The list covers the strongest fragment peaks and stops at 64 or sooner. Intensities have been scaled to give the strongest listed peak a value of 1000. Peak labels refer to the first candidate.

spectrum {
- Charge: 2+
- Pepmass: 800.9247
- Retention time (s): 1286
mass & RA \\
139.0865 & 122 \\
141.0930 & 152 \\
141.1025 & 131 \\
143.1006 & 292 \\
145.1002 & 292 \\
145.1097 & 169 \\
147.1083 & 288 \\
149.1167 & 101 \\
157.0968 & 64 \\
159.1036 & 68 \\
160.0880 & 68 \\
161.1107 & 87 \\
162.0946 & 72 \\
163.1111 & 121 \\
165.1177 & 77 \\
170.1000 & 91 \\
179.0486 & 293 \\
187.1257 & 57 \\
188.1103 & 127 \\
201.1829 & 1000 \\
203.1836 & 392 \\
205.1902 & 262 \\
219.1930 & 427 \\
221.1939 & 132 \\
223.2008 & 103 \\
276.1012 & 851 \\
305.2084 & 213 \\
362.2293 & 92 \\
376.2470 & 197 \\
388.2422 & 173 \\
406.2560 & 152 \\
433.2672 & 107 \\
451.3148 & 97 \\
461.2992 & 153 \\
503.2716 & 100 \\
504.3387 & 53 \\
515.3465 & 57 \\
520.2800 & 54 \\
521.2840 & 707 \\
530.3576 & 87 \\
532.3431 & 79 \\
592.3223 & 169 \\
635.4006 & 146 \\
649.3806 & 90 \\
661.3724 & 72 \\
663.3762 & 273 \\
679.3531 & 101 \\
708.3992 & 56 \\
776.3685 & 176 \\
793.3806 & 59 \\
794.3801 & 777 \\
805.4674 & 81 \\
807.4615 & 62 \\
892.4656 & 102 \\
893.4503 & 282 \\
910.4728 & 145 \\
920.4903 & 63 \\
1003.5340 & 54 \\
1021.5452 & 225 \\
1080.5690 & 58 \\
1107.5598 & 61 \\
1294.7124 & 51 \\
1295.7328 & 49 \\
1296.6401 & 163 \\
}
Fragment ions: 179.0486 (y_1 +C(cam)); 276.1012 (y_2 +P); 708.3992 (y_3 +K(itraq8)); 807.4615 (y_4 +V); 1080.5690 (y_7 +ASD); 406.2560 (b_1 +(itraq8)-T); 521.2840 (b_2 +D); 592.3223 (b_3 +A); 679.3531 (b_4 +S); 794.3801 (b_5 +D); 893.4503 (b_6 +V); 663.3762 (b_7++ +K(itraq8)); 503.2716 (b_2-H2O); 776.3685 (b_5-H2O)
Matches:
1) (itraq8)-TDASDVK(itraq8)PC(cam): 0.99
Modifications: an iTRAQ 8-plex tag on the N-terminus, an iTRAQ 8-plex tag on K7 and carbamidomethylation on C9 | Monoisotopic mass: 1599.8388 Da | Precursor mass error: -2.5 ppm | Taxon: Homo sapiens | Precursor neutral mass: 1599.835 Da

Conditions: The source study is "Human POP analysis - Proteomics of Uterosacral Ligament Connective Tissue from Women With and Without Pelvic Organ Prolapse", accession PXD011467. Organism of origin: Homo sapiens. Sample details: material: uterosacral ligament connective tissue. Proteins were proteolysed with trypsin. Run on Q Exactive.